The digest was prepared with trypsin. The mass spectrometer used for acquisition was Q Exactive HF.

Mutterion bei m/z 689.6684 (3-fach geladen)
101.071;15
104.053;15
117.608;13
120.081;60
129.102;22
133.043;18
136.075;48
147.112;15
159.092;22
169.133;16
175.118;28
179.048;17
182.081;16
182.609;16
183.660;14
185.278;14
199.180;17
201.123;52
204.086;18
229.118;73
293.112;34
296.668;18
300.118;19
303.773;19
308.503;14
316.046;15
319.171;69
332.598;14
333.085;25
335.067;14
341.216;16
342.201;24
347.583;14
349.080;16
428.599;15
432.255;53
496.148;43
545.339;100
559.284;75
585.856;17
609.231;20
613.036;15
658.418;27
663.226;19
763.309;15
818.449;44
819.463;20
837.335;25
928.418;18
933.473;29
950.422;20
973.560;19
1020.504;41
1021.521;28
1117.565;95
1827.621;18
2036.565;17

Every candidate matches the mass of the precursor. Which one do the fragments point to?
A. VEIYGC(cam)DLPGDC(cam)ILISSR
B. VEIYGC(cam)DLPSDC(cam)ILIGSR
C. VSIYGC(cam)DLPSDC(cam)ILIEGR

B - VEIYGC(cam)DLPSDC(cam)ILIGSR. Compare the matched b and y ions: 8 for A, 14 for B and 1 for C.

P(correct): 0.99
Annotated peaks: 175.118 = y(1), 319.171 = y(3), 432.255 = y(4), 545.339 = y(5), 658.418 = y(6), 818.449 = y(7), 933.473 = y(8), 1020.504 = y(9), 1117.565 = y(10), 559.284 = y(10)++, 229.118 = b(2), 342.201 = b(3), 837.335 = b(7), 950.422 = b(8), 201.123 = a(2), 300.118 = PSD internal, 333.085 = GC(cam)D internal, 496.148 = YGC(cam)D internal, 133.043 = imm. C(cam), 136.075 = imm. Y